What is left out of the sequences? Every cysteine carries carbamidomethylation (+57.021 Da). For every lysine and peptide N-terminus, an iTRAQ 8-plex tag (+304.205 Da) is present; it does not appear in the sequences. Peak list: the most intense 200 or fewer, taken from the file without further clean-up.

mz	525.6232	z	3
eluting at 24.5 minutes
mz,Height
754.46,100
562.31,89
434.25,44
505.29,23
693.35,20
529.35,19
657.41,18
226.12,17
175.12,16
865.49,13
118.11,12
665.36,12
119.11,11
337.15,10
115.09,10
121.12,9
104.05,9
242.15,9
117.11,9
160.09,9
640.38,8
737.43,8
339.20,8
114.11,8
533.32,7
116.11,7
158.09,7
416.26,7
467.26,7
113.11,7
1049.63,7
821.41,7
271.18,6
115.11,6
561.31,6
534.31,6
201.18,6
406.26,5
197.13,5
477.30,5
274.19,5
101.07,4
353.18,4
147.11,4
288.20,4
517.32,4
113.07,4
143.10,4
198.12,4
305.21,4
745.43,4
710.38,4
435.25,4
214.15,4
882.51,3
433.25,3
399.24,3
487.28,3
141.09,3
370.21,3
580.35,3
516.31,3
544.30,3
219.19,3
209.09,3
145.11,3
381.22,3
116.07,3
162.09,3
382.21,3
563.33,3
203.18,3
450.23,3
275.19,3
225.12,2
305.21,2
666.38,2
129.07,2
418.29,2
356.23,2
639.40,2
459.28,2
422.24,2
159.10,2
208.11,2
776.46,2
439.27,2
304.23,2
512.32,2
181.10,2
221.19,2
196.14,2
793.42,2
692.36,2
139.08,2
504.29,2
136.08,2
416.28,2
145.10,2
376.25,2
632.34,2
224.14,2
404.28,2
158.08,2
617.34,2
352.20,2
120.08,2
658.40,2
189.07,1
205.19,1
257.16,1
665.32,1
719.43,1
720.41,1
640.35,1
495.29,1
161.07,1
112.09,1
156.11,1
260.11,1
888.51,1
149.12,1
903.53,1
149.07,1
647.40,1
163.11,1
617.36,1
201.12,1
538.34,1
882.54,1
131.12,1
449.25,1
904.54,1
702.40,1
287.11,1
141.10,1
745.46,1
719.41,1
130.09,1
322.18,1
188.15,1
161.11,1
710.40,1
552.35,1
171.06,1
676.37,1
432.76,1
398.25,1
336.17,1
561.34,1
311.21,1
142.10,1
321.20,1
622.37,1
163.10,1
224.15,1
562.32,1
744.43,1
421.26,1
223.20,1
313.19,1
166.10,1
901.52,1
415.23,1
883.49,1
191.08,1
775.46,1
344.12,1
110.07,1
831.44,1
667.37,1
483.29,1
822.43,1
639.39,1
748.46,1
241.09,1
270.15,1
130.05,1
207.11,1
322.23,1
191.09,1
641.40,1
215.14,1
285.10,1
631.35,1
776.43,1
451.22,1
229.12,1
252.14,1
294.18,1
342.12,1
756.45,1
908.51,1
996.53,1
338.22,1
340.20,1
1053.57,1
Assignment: EAGMQPQLQIR
Chance of being right: 99%
PTMs: only the fixed ones
Molecular formula: C60[13C]7H115N20[15N]O20S
Monoisotopic mass: 1573.8553 Da
Precursor mass error: -4.8 ppm
Matched intensity: 69%
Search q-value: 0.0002
Source protein: Hypoxia up-regulated protein 1 (Hyou1, Q9JKR6)
Protein positions: 252-262
Organism: Mus musculus
Residues the ladder does not order: none
Matched peaks: 754.46 y_6, 562.31 b_3, 434.25 b_1, 505.29 b_2, 693.35 b_4, 529.35 y_4, 657.41 y_5, 226.12 int QP, 175.12 y_1, 865.49 y_7-NH3, 118.11 reporter ion, 665.36 a_4, 119.11 reporter ion, 121.12 reporter ion, 104.05 imm M, 242.15 int QL, 117.11 reporter ion, 640.38 y_5-NH3, 737.43 y_6-NH3, 339.20 int PQL, 114.11 reporter ion, 116.11 reporter ion, 158.09 y_1-NH3, 416.26 y_3, 467.26 int QPQL, 113.11 reporter ion, 821.41 b_5, 271.18 y_2-NH3, 115.11 reporter ion, 534.31 a_3, 406.26 a_1, 477.30 a_2, 101.07 imm Q, 288.20 y_2, 198.12 int QP-CO, 435.25 b_1 iso1, 214.15 int QL-CO, 882.51 y_7, 399.24 y_3-NH3, 487.28 b_2-H2O, 370.21 int QLQ, 580.35 int PQLQI, 544.30 b_3-H2O, 129.07 int AG, 512.32 y_4-NH3, 793.42 a_5, 189.07 int GM, 161.07 int GM-CO, 112.09 imm R-NH3, 260.11 int MQ, 398.25 y_3-H2O, 483.29 int QLQI, 996.53 y_8-NH3

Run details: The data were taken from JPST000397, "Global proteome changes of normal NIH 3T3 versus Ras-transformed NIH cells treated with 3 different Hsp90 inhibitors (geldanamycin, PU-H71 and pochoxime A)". The sample was obtained from Mus musculus. Sample conditions: material: cultured fibroblast cells; time: 24 h treatment; medium: DMEM with 10% fetal bovine serum; mixed in run: normal NIH-3T3 and Ras-transformed NIH-3T3 cells treated with vehicle (DMSO), geldanamycin, PU-H71 or pochoxime A. Peptides were produced with trypsin as the protease. Instrument for these spectra: TripleTOF 5600.